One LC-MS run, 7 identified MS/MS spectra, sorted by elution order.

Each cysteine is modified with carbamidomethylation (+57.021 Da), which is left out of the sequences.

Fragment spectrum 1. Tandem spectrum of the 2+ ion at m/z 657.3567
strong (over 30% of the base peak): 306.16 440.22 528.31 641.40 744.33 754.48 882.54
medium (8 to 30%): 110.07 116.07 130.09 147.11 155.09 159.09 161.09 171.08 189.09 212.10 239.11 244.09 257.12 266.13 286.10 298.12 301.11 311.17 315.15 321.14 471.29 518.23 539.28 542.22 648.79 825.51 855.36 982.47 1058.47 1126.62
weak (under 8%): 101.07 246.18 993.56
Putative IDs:
* STDQGAILGPGAVK | 99%
Labelled peaks:
101.07  imm. Q
130.09  y1-NH3
147.11  y1
161.09  a2
171.08  b2-H2O
189.09  b2
212.10  int GPG
244.09  int DQ
246.18  y2
257.12  int QGA
286.10  b3-H2O
301.11  int DQG
471.29  y5
528.31  y6
542.22  b6-H2O
641.40  y7
754.48  y8
825.51  y9
882.54  y10

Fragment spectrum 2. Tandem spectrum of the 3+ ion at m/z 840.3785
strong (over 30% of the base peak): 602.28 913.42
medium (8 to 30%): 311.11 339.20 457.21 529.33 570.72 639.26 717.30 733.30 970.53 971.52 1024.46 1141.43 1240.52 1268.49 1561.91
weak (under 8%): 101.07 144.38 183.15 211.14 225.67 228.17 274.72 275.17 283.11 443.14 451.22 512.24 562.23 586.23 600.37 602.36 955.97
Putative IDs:
* M(ox)EATHFPYM(ox)QPLQPVDPDDQK | 90%
Labelled peaks:
101.07  imm. Q
183.15  int PL-CO
211.14  int PL
275.17  y2
283.11  int YM(ox)-CO
311.11  int YM(ox)
339.20  int QPL
443.14  int DPDD
457.21  y8++
512.24  y9-H2O++
570.72  b9++
586.23  b5
602.28  y5
639.26  int PVDPDD
717.30  y6
733.30  b6
913.42  y8
1024.46  y9-NH3
1268.49  b10

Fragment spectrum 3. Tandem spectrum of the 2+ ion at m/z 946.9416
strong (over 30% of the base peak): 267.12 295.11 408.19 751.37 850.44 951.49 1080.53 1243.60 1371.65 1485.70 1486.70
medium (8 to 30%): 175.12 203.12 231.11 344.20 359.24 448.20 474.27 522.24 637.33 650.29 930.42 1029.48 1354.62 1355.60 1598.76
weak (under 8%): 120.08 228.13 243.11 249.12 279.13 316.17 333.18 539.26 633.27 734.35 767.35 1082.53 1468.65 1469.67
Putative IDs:
* M(ox)FLNQYETVNYDALR | 99%
Labelled peaks:
120.08  imm. F
175.12  y1
228.13  int LN
231.11  b2-CH4SO
243.11  int NQ
267.12  a2
295.11  b2
344.20  b3-CH4SO
359.24  y3
408.19  b3
474.27  y4
522.24  b4
633.27  b5-NH3
637.33  y5
650.29  b5
734.35  y6-NH3
751.37  y6
850.44  y7
951.49  y8
1080.53  y9
1243.60  y10
1354.62  y11-NH3
1371.65  y11
1485.70  y12
1486.70  y12 M+1

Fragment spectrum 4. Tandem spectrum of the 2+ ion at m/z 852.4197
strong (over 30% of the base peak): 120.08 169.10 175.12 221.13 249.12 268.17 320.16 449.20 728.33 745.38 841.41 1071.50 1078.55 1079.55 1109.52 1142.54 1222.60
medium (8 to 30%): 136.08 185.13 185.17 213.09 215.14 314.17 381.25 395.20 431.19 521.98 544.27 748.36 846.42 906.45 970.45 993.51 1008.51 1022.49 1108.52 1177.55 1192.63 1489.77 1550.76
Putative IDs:
* TFAEIATEISM(ox)VGYR | 99%
Labelled peaks:
120.08  imm. F
136.08  imm. Y
175.12  y1
185.13  int IA
221.13  a2
249.12  b2
314.17  int AEI
320.16  b3
395.20  y3
431.19  b4-H2O
449.20  b4
544.27  b5-H2O
728.33  y6
841.41  y7
970.45  y8
1071.50  y9
1078.55  y10-CH4SO
1079.55  y10-CH4SO M+1
1142.54  y10

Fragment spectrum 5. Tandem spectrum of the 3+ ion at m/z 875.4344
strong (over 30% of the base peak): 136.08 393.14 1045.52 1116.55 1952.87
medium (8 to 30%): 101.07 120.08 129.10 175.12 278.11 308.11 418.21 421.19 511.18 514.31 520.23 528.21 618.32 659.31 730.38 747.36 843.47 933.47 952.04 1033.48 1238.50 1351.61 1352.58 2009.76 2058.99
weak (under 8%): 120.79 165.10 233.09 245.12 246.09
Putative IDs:
* FCILAVNMSAQTTAAGLQESIENR | 90%
Labelled peaks:
101.07  imm. Q
120.08  imm. F
175.12  y1
308.11  b2
418.21  y3
421.19  b3
618.32  y5
747.36  y6
1045.52  y9
1116.55  y10

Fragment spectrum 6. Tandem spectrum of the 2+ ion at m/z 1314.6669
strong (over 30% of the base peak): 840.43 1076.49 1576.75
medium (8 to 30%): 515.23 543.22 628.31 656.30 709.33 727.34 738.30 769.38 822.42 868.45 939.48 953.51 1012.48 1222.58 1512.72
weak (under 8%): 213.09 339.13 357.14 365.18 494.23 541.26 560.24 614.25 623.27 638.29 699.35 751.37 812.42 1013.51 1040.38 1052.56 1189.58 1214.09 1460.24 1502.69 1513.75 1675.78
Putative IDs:
* ALPDGSWIIVGTTQLPQLDEEM(ox)AK | 99%
Labelled peaks:
213.09  int PD
357.14  int PDGS
365.18  y3
494.23  y4
541.26  b6
543.22  int PDGSW
623.27  y5
656.30  int PDGSWI
699.35  a7
709.33  b7-H2O
727.34  b7
738.30  y6
751.37  y13-H2O++
822.42  b8-H2O
840.43  b8
953.51  b9
1076.49  y9
1189.58  y10
1214.09  y22-NH3++
1222.58  y22++
1502.69  y13-NH3
1576.75  y14

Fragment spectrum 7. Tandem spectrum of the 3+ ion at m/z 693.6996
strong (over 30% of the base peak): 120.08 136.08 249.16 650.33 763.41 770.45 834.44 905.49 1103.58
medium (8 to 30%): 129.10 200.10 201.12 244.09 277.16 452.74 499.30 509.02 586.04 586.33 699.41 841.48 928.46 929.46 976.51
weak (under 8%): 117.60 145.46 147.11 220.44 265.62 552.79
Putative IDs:
* YIGGLDTLAQAAAAISIM(ox)QR | 90%
Labelled peaks:
136.08  imm. Y
200.10  int AQ
201.12  int IS
249.16  a2
277.16  b2
499.30  y4-CH4SO
586.33  y5-CH4SO
650.33  y5
763.41  y6
770.45  y7-CH4SO
834.44  y7
905.49  y8
976.51  y9
1103.58  b11

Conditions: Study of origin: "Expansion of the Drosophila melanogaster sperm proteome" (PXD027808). The sample is from Drosophila melanogaster. The sample: strain: w1118; material: sperm from seminal vesicles; time: 7 days old; medium: cornmeal medium. The protease here was trypsin. Instrument for these spectra: Q Exactive.